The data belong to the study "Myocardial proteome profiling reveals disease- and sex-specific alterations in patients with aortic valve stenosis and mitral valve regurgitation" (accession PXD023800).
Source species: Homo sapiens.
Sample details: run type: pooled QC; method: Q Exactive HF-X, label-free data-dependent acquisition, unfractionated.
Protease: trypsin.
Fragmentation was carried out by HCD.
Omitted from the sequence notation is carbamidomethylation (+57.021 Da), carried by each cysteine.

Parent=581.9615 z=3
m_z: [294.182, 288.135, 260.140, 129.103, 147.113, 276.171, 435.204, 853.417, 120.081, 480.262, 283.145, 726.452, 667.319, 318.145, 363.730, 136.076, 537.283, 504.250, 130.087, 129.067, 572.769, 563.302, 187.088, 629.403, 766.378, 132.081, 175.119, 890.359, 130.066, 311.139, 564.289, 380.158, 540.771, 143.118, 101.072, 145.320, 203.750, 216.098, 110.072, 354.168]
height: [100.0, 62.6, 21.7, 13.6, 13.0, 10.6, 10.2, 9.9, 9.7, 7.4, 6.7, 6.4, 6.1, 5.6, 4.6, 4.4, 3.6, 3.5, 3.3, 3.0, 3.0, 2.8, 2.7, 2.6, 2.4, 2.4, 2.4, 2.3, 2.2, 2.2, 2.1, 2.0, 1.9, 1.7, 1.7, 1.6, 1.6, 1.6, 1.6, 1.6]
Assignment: SQFHSSTDQPGLLQAK
Assignment confidence: 90%
Other possibilities: none
Monoisotopic mass: 1742.8588 Da; Explained intensity: 17%; Bond coverage: 5 of 15; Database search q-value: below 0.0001; Source protein: Nebulin-related-anchoring protein (NRAP, Q86VF7); Protein positions: 1598-1613; Protein's organism: Homo sapiens; Order not shown by the fragments: S1-Q2, F3-D8, G11-A15
Interpreted peaks: 101.072 immonium Q | 110.072 immonium H | 120.081 immonium F | 129.103 y1-H2O | 130.087 y1-NH3 | 147.113 y1 | 216.098 b2 | 363.730 y7(2+) | 629.403 y6 | 726.452 y7 | 890.359 b8